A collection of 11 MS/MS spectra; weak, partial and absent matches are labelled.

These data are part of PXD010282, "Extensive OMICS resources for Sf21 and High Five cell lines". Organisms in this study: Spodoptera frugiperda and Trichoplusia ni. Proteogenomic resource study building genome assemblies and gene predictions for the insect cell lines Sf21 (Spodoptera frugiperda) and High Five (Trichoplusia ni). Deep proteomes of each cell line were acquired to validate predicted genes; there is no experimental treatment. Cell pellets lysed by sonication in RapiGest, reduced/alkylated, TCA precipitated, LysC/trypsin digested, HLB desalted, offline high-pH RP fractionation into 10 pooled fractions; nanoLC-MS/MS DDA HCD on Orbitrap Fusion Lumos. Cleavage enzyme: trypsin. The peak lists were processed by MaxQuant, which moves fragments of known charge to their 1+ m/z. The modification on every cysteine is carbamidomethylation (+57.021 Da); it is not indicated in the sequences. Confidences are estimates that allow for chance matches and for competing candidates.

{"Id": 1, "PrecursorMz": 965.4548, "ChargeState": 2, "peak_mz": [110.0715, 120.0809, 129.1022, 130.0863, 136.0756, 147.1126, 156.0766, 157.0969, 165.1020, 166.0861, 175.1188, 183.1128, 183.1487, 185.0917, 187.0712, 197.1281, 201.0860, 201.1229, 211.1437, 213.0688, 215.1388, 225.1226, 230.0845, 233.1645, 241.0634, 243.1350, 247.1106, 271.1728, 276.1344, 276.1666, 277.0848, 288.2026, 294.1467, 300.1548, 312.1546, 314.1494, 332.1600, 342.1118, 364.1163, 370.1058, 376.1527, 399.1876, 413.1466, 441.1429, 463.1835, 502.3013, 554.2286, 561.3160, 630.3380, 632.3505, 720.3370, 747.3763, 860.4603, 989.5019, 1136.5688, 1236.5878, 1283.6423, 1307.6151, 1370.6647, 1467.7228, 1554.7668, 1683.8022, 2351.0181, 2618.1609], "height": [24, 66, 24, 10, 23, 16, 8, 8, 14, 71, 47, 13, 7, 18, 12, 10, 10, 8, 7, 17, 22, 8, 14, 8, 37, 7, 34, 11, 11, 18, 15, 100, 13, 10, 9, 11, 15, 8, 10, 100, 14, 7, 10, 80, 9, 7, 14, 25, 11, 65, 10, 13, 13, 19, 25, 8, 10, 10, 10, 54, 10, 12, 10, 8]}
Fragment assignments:
immonium F 120.0809
y1 175.1188
b2-CH4SO 183.1128
b2 247.1106
internal LDA 300.1548
b3-CH4SO 312.1546
internal PSF-H2O 314.1494
internal PSF 332.1600
internal M(ox)ES 364.1163
b3 376.1527
b4-CH4SO 399.1876
b4 463.1835
y4 561.3160
y5 632.3505
y6 747.3763
y7 860.4603
y8 989.5019
y9 1136.5688
y10 1283.6423
y11 1370.6647
y12 1467.7228
y13 1554.7668
y14 1683.8022
Candidates, best first:
  VM(ox)ESPSFFELDAPVW(kyn)R (confidence 0.85)
  anything else (confidence 0.15)
Modified residues: oxidation on M2 and oxidation to kynurenine on W15
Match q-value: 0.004
Protein match: Pyruvate dehydrogenase E1 component subunit beta (LOC118269912, A0A9R0D5X8)
Species: Spodoptera frugiperda

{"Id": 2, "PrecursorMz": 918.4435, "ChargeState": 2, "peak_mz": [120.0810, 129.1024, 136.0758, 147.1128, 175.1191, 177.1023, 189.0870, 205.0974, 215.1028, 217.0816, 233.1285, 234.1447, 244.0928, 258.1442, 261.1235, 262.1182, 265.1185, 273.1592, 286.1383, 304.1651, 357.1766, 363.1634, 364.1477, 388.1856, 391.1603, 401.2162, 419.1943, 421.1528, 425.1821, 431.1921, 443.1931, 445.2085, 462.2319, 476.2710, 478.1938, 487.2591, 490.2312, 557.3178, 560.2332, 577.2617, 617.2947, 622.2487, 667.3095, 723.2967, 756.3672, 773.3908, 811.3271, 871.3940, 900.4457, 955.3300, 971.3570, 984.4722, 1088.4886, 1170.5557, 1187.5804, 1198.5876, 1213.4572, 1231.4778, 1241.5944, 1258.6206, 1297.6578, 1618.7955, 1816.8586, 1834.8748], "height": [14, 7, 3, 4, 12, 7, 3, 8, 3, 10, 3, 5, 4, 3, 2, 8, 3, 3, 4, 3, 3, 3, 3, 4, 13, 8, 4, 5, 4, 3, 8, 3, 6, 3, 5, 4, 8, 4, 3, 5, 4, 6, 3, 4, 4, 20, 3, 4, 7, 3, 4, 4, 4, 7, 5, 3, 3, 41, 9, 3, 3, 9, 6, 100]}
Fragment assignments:
immonium F 120.0810
y1 175.1191
a2 189.0870
b2 217.0816
y2 304.1651
b3 364.1477
internal EFN 391.1603
y3 401.2162
b4 478.1938
internal EFNV 490.2312
y4 557.3178
b5-NH3 560.2332
b5 577.2617
y6-NH3 756.3672
y6 773.3908
y7-NH3 871.3940
y8-NH3 984.4722
y9-NH3 1170.5557
y9 1187.5804
y10-NH3 1241.5944
y10 1258.6206
y13 1618.7955
prec 1834.8748
Candidates, best first:
  SEFNVAWIDSERPER picked at isotope +1 (confidence 0.99)
Modified residues: none
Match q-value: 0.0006
Protein match: Acetyl-CoA carboxylase isoform X1 (LOC118280471, A0A9R0E1S2)
Species: Spodoptera frugiperda

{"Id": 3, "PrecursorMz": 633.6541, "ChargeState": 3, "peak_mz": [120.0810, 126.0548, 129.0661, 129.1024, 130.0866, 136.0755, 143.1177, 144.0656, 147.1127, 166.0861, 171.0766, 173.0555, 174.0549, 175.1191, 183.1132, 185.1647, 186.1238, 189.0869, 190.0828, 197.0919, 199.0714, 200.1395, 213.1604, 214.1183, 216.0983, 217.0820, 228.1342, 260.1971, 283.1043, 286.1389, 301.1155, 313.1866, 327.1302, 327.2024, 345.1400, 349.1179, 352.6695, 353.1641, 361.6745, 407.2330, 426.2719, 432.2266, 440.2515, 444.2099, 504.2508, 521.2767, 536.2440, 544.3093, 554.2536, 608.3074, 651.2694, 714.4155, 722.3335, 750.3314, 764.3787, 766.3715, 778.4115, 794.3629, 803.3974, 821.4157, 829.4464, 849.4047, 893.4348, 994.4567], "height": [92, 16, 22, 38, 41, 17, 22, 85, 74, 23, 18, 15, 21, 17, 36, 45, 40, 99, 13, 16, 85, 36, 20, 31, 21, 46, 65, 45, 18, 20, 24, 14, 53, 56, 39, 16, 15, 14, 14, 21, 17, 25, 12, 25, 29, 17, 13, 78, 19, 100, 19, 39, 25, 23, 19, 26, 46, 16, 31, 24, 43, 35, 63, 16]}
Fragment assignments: -
Candidates, best first: none found

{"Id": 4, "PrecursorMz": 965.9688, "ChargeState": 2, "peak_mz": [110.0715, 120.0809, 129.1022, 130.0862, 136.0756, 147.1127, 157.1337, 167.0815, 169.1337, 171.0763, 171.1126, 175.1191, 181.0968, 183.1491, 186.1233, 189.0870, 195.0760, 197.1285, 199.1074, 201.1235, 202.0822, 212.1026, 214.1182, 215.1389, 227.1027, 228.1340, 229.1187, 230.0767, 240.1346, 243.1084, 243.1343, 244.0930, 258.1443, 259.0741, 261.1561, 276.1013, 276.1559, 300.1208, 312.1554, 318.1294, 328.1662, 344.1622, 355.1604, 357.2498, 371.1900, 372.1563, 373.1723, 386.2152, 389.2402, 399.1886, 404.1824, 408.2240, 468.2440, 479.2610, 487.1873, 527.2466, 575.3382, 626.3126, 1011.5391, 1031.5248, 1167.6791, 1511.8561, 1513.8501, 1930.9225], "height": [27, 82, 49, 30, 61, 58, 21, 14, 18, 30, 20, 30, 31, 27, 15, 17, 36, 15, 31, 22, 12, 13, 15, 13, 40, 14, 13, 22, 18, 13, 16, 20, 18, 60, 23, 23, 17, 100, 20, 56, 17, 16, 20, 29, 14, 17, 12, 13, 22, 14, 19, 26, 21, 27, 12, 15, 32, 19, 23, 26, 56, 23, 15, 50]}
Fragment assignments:
y1-H2O 129.1022
y1-NH3 130.0862
immonium Y 136.0756
y1 147.1127
b2-CH4SO 212.1026
y2-H2O 258.1443
b2-NH3 259.0741
b2 276.1013
y2 276.1559
b3-NH3 372.1563
y3 389.2402
b4-NH3 487.1873
b5-CH4SO 527.2466
y5 575.3382
y9 1011.5391
prec 1930.9225
Candidates, best first:
  QM(ox)LDSDTISSYVSVIEK (confidence 0.90)
Modified residues: oxidation on M2
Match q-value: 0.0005
Protein match: Proteasome subunit alpha type (LOC118273101, A0A2H1WH41)
Species: Spodoptera frugiperda
Peptide ends: one end was not made by the enzyme

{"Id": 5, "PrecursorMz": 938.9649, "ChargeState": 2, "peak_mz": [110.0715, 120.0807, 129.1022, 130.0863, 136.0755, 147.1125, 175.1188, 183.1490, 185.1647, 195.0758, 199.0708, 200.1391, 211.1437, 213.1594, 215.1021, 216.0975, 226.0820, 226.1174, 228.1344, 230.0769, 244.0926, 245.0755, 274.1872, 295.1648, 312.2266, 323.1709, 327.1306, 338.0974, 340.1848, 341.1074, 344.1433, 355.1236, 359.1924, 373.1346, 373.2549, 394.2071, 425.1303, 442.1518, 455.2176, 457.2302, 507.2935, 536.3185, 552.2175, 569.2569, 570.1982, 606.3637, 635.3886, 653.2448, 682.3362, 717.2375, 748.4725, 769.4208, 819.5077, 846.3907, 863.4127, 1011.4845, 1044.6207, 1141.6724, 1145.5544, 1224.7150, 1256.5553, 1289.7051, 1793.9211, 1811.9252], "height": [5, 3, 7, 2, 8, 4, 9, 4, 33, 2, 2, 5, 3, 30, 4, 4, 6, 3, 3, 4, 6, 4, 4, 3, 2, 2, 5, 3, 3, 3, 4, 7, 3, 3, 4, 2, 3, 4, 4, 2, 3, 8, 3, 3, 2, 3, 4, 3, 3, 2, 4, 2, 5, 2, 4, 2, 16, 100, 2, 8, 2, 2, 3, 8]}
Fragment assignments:
immonium Y 136.0755
y1 175.1188
internal LV-CO 185.1647
internal LV 213.1594
a2 216.0975
b2-H2O 226.0820
internal PQ 226.1174
b2 244.0926
y2 274.1872
internal PPQ 323.1709
b3-H2O 355.1236
b3 373.1346
y3 373.2549
internal PPQA 394.2071
b4-H2O 442.1518
internal PPQAL 507.2935
y4 536.3185
internal PPQALV 606.3637
y5 635.3886
y6 748.4725
y7 819.5077
y9 1044.6207
y10 1141.6724
y11-CH4SO 1224.7150
Candidates, best first:
  ENESQM(ox)PPQALVYVVR picked at isotope +1 (confidence 0.98)
Modified residues: oxidation on M6
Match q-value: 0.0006

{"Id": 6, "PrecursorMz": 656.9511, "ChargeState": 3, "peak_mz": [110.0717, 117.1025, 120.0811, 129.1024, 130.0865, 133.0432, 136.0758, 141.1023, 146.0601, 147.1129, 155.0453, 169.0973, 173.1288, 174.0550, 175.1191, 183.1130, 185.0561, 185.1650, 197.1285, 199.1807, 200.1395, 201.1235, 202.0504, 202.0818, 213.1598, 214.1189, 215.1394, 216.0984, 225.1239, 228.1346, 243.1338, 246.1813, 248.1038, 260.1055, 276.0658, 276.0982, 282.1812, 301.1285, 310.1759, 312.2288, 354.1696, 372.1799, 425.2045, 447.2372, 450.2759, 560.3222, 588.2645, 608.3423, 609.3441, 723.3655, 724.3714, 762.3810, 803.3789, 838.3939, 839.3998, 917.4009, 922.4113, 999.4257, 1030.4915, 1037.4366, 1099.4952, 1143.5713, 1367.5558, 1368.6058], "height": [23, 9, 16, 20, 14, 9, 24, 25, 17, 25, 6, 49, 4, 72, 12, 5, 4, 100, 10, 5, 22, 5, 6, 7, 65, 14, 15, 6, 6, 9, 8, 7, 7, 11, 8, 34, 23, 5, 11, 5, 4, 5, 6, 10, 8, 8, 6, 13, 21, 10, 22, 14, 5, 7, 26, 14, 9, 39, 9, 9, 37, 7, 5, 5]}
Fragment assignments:
immonium H 110.0717
y1-H2O 129.1024
y1-NH3 130.0865
immonium C(cam) 133.0432
immonium Y 136.0758
y1 147.1129
a2 248.1038
b2 276.0982
y2 310.1759
y3 447.2372
y4 560.3222
y6 762.3810
b7 803.3789
y7 922.4113
y8 1037.4366
y11 1367.5558
Candidates, best first:
  GW(diox)VNISNEDCSDLHYK (confidence 0.90)
Modified residues: dioxidation on W2
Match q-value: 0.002

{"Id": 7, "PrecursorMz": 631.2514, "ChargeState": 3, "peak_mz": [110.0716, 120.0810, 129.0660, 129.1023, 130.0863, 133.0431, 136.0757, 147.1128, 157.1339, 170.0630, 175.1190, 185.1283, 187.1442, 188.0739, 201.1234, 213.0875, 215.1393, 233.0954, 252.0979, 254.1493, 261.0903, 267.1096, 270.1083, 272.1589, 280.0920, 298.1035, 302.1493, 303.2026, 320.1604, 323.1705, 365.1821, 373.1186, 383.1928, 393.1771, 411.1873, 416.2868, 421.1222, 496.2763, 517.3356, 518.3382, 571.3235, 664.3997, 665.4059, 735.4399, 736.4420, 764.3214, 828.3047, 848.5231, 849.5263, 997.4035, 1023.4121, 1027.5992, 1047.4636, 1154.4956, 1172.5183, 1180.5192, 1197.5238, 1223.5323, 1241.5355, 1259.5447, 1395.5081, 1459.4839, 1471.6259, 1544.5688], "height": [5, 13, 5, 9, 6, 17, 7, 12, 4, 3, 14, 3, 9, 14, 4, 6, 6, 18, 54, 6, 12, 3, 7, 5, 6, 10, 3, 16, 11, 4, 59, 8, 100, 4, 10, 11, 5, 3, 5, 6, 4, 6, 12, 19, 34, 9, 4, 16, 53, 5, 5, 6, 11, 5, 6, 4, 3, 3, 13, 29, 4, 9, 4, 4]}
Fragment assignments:
immonium C(cam) 133.0431
immonium Y 136.0757
y2-H2O 201.1234
a2 233.0954
b2 261.0903
b3 421.1222
y10 1047.4636
y12-H2O 1241.5355
y12 1259.5447
b13 1459.4839
y14 1471.6259
Candidates, best first:
  MECPDPDGLGYEGLTLS and a calcium ion in place of two protons (+37.947 Da), position not fixed by the fragments (confidence 0.40)
  anything else (confidence 0.60)

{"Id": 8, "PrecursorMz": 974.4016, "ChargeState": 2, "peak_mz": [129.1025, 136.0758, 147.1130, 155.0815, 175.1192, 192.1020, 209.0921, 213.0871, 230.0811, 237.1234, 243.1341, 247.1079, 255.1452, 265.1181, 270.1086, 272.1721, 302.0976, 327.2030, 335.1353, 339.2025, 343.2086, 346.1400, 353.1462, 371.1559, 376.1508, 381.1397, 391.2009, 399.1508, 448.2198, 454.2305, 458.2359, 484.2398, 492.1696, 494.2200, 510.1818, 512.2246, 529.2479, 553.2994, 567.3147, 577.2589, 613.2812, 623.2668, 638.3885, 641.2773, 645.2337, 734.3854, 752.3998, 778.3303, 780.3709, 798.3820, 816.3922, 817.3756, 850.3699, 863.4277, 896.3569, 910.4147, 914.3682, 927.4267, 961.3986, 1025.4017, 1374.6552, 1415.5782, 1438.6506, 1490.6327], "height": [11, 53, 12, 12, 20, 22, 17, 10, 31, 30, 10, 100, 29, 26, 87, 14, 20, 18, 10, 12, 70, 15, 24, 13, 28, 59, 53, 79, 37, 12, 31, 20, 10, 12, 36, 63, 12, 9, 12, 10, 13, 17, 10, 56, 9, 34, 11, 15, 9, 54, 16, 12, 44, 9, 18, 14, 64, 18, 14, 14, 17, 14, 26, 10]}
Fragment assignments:
y1-H2O 129.1025
immonium Y 136.0758
y1 147.1130
a2 237.1234
b2-H2O 247.1079
b2 265.1181
internal PGD 270.1086
internal GDE 302.0976
y3-CH4SO 327.2030
b3-H2O 376.1508
y3 391.2009
internal EPGD 399.1508
internal PGDELE 641.2773
y5 645.2337
y8-H3PO4 816.3922
y8-CH4SO 850.3699
y8-H2O 896.3569
y8 914.3682
y9-H2O 1025.4017
y14-CH4SO 1490.6327
Candidates, best first:
  YTEPGDELEPTASS(ph)PM(ox)K (confidence 0.65)
  YTEPGDELEPTAS(ph)SPM(ox)K (confidence 0.15)
  anything else (confidence 0.20)

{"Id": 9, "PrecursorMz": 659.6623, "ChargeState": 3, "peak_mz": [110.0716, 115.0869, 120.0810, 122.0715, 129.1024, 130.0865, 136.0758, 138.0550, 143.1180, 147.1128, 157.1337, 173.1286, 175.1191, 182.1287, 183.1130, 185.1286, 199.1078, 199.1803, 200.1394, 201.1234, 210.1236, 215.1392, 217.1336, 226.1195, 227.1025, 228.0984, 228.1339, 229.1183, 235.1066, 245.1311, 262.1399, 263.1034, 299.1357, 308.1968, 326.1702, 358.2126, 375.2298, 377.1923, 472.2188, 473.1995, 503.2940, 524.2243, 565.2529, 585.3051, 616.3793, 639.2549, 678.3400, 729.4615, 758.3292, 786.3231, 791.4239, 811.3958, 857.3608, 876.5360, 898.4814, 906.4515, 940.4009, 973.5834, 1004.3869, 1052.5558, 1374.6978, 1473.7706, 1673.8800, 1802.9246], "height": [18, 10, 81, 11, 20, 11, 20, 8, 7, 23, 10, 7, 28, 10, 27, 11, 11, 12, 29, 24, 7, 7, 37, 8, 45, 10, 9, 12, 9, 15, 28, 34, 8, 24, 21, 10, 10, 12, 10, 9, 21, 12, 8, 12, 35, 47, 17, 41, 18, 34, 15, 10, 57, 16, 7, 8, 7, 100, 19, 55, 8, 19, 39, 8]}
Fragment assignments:
immonium H 110.0716
immonium F 120.0810
internal TV-CO 173.1286
y1 175.1191
internal TV-H2O 183.1130
internal NI-CO 200.1394
internal TV 201.1234
internal NI 228.1339
internal DF-CO 235.1066
internal IM 245.1311
internal DF 263.1034
y3-NH3 358.2126
y4 503.2940
b4 524.2243
y5 616.3793
b5 639.2549
y6 729.4615
a6 758.3292
b6 786.3231
b7 857.3608
y7 876.5360
b8-CH4SO 940.4009
y8 973.5834
b8 1004.3869
Candidates, best first:
  (fo)-HNIMDFAM(ox)PFLIQTVR (confidence 0.85)
  anything else (confidence 0.15)
Modified residues: formylation on the N-terminus and oxidation on M8
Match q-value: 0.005

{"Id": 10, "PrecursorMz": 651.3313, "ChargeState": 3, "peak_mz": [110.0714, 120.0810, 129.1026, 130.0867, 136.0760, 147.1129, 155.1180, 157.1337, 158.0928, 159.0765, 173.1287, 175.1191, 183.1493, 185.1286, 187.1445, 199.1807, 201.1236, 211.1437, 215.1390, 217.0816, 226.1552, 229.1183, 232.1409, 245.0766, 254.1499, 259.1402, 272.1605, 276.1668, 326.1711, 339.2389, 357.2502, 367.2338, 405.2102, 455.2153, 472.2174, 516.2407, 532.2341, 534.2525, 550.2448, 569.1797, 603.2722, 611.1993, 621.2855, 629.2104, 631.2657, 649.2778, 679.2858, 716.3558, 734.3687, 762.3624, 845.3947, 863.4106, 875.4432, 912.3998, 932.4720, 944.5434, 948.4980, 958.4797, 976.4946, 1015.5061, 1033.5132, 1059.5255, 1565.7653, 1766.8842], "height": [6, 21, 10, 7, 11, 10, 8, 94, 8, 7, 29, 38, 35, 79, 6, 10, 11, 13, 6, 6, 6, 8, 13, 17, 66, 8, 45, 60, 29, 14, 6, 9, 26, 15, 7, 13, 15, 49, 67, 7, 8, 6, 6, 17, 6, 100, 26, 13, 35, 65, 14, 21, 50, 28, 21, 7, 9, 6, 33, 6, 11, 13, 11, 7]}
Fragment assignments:
a2 157.1337
y1-NH3 158.0928
internal AS 159.0765
internal SL-CO 173.1287
y1 175.1191
internal LP-CO 183.1493
b2 185.1286
internal LT-CO 187.1445
internal SL 201.1236
internal LP 211.1437
internal LT 215.1390
internal DE-CO 217.0816
internal ID 229.1183
internal DE 245.0766
b3-H2O 254.1499
y2-NH3 259.1402
b3 272.1605
y2 276.1668
b4-H2O 367.2338
y3 405.2102
y4-H2O 516.2407
y4 534.2525
y5-H2O 631.2657
y5 649.2778
b7-H2O 716.3558
b7 734.3687
y6 762.3624
b8-H2O 845.3947
b8 863.4106
y7 875.4432
a9 948.4980
b9-H2O 958.4797
b9 976.4946
b10-H2O 1059.5255
Candidates, best first:
  LASLPLDELTLIDEETR with an aluminium ion in place of three protons (+23.958 Da); the site is not settled (confidence 0.90)

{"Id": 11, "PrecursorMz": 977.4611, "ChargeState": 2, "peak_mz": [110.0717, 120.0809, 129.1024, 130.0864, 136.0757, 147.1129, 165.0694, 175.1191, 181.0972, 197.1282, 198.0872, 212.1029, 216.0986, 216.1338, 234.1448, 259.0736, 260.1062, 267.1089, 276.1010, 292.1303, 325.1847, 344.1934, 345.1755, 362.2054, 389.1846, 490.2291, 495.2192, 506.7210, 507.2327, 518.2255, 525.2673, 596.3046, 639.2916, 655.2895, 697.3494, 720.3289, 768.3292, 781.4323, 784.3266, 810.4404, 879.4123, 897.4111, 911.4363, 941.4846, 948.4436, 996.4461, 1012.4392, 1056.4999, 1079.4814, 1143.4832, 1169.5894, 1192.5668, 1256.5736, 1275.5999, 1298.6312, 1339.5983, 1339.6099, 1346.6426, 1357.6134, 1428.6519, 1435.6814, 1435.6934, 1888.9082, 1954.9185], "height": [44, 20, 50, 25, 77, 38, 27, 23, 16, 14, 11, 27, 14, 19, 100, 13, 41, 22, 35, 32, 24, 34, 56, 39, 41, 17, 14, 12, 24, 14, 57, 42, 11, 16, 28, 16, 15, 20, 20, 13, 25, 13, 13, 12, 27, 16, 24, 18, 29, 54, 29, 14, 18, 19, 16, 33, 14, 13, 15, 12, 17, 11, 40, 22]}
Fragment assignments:
immonium H 110.0717
y1-H2O 129.1024
y1-NH3 130.0864
immonium Y 136.0757
y1 147.1129
internal QS-H2O 198.0872
b2-CH4SO 212.1029
internal QS 216.0986
y2-H2O 216.1338
y2 234.1448
b2-NH3 259.0736
internal EH 267.1089
b2 276.1010
internal YQ 292.1303
b3-CH4SO 325.1847
y3-H2O 344.1934
y3-NH3 345.1755
y3 362.2054
b3 389.1846
internal HELD 495.2192
b8++ 506.7210
b4 518.2255
y4 525.2673
y5 596.3046
b5 655.2895
y6 697.3494
b6-CH4SO 720.3289
b6 784.3266
y7 810.4404
b7-H2O 879.4123
b7 897.4111
y8 941.4846
b8-CH4SO 948.4436
b8 1012.4392
y9 1056.4999
b9-CH4SO 1079.4814
b9 1143.4832
y10 1169.5894
b10-CH4SO 1192.5668
b10 1256.5736
y11 1298.6312
b11-H2O 1339.5983
b11 1357.6134
b12 1428.6519
y12 1435.6934
Candidates, best first:
  M(ox)QLEHELDMLTAYQSK picked at isotope +1 (confidence 0.99)
Modified residues: oxidation on M1
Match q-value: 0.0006